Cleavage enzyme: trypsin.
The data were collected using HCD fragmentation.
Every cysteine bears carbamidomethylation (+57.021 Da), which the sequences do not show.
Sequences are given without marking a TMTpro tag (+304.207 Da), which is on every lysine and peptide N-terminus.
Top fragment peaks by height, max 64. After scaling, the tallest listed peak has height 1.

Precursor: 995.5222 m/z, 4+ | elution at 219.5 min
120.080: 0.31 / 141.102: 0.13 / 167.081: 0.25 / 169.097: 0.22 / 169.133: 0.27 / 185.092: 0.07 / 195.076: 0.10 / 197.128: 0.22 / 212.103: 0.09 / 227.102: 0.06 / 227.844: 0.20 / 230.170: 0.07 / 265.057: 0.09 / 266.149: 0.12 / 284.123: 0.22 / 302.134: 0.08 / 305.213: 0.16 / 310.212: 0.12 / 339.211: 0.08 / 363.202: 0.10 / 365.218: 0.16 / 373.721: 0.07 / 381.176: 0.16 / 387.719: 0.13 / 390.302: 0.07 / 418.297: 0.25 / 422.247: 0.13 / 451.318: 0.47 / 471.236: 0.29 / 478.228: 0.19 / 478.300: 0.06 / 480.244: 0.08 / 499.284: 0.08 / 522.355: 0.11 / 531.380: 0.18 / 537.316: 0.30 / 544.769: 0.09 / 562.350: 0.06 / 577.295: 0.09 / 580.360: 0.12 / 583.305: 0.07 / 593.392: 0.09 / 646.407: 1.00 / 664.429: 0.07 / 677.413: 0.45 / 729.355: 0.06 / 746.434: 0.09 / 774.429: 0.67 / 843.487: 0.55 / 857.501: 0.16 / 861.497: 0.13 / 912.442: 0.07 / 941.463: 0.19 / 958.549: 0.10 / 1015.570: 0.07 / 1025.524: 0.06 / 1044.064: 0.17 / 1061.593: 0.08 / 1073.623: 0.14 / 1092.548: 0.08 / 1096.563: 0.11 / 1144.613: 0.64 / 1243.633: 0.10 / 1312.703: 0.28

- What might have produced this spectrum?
  ILDPNTGEPAPVLSSPPPADVSTFLAFPS[Phospho]PEK 99%

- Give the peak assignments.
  [(646.41, "b3"), (1144.61, "b8"), (843.49, "y5-98"), (451.32, "y1"), (677.41, "y3"), (120.08, "imm F"), (471.24, "y5^2+"), (1312.70, "b10"), (169.13, "internal PV-28"), (418.30, "b1"), (167.08, "internal SP-18"), (197.13, "internal PV"), (284.12, "internal GEP"), (169.10, "internal PA"), (478.23, "internal PPPAD"), (941.46, "y5"), (531.38, "b2"), (381.18, "internal PPAD"), (857.50, "b5"), (365.22, "internal PAPV"), (305.21, "tag ion"), (141.10, "internal PA-28"), (422.25, "y5-98^2+"), (266.15, "internal PAP"), (580.36, "y2"), (310.21, "internal PVL"), (363.20, "internal PPPA"), (958.55, "b6"), (746.43, "y4-98"), (212.10, "internal PN"), (265.06, "internal PS[Phospho]"), (544.77, "y6^2+"), (577.30, "internal PPPADV"), (302.13, "internal DVS"), (480.24, "internal PPADV"), (1092.55, "y17^2+"), (1061.59, "y7-98"), (339.21, "y3^2+"), (185.09, "internal SP"), (373.72, "y4-98^2+"), (1015.57, "b7"), (390.30, "a1"), (227.10, "internal EP"), (562.35, "y2-18"), (478.30, "internal PAPVL")]

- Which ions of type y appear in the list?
  y1, y2, y3, y5, y6 and y17.

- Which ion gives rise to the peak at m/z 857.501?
  The peak at m/z 857.501 belongs to b5, i.e. the first 5 residues (ILDPN), charge 1+.

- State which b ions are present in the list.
  b1, b2, b3, b5, b6, b7, b8 and b10.